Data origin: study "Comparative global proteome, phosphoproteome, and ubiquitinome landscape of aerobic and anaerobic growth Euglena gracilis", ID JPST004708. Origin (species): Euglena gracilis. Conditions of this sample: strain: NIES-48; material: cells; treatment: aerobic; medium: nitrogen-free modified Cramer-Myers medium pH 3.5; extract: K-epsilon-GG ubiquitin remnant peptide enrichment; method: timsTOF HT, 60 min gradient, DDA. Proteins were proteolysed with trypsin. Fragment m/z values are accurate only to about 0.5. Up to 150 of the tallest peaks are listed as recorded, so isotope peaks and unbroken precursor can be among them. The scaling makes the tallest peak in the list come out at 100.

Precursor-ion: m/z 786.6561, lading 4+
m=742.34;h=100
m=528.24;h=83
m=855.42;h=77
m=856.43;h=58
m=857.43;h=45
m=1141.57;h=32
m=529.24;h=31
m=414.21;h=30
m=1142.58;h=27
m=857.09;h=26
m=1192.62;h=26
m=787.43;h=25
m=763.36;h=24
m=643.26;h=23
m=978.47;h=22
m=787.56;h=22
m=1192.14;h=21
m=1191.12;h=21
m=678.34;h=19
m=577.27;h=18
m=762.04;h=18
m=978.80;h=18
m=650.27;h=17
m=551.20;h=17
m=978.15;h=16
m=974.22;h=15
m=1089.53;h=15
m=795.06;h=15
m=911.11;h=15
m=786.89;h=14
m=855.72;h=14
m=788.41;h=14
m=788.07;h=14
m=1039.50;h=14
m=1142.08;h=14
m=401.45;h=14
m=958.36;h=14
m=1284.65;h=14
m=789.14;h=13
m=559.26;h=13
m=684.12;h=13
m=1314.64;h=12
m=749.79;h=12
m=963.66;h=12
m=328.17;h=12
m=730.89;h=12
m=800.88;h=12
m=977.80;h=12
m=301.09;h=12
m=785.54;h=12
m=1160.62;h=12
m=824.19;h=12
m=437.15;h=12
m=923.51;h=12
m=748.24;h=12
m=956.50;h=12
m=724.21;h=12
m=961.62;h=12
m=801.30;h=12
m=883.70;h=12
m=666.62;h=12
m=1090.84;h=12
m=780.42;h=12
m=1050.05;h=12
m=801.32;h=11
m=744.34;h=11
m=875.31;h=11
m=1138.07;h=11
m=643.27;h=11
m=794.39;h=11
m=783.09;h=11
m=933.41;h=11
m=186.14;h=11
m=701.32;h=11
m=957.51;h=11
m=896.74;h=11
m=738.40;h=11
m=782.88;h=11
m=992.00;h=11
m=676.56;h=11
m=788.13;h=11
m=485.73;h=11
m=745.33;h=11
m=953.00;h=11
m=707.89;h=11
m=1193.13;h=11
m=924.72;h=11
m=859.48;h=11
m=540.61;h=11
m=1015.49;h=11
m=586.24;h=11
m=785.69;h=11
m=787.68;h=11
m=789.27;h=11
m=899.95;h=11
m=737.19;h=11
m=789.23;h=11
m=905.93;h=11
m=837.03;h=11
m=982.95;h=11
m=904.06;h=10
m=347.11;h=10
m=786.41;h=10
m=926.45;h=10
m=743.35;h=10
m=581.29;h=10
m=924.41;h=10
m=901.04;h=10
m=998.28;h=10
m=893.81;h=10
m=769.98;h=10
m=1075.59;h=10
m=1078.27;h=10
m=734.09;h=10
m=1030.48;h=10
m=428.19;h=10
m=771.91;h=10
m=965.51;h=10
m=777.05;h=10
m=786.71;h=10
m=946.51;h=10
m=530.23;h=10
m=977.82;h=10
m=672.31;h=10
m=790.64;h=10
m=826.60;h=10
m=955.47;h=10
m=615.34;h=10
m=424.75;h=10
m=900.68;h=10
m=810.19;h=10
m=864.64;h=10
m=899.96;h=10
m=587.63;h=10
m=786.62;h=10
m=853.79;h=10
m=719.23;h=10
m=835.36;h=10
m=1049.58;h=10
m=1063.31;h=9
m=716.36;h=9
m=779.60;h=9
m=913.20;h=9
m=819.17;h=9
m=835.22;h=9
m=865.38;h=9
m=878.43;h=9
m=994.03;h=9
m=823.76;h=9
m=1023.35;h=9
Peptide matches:
1. VLNSYWVNADAIYKYFEVILVDPM[+15.9949]HK - 98%
Formula: C149H219N33O40S; Monoisotopic mass: 3142.5838 Da; Mass error: +3.7 ppm; Bonds covered: 8 of 25; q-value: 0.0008; Observed mass: 3142.595 Da
Assigned peaks: 528.24 = y4 | 643.26 = y5 +D | 742.34 = y6 +V | 855.42 = y7 +L | 1141.57 = y19^2 | 1191.12 = y20^2 +V | 414.21 = b4 | 577.27 = b5 +Y | 763.36 = b6 +W | 559.26 = b5-H2O | 529.24 = y4+i | 743.35 = y6+i